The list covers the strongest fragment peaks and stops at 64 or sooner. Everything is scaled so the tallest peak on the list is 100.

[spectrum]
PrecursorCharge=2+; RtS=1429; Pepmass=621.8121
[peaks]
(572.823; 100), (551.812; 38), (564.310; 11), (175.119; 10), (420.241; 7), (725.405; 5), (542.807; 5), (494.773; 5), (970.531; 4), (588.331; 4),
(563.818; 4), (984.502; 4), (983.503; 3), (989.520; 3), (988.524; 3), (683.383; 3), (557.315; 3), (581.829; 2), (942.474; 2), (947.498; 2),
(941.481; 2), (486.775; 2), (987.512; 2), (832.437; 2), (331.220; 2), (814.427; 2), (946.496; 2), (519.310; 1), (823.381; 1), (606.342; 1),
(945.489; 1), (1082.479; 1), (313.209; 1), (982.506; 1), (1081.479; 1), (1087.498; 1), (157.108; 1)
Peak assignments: [(175.119, "y1"), (331.220, "y2"), (557.315, "y4"), (823.381, "y6"), (420.241, "b1"), (519.310, "b2"), (157.108, "y1-H2O"), (313.209, "y2-H2O"), (725.405, "y6-H3PO4"), (588.331, "b3-H3PO4"), (814.427, "b5-H3PO4"), (970.531, "b6-H3PO4"), (572.823, "parent-H3PO4^2")]
First choice: [TMTpro]-DVS[Phospho]PERR
Certainty: very high, 99%
Mods: a TMTpro tag on the N-terminus and phosphorylation on S3 | Calculated mass: 1241.6090 Da | Mass error: +0.5 ppm | Matched intensity: 58% | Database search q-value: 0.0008 | Protein's organism: Homo sapiens | Measured neutral mass: 1241.610 Da | Order taken from the database: P4-E5

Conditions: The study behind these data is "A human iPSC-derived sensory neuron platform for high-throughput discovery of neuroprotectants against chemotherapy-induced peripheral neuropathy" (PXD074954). Taxonomy: Homo sapiens. Sample conditions: run type: fraction series; extract: Fe-NTA phosphopeptide enrichment; fraction: 17. The peptides result from digestion with trypsin. Tandem mass spectra were obtained on Orbitrap Ascend by means of HCD fragmentation.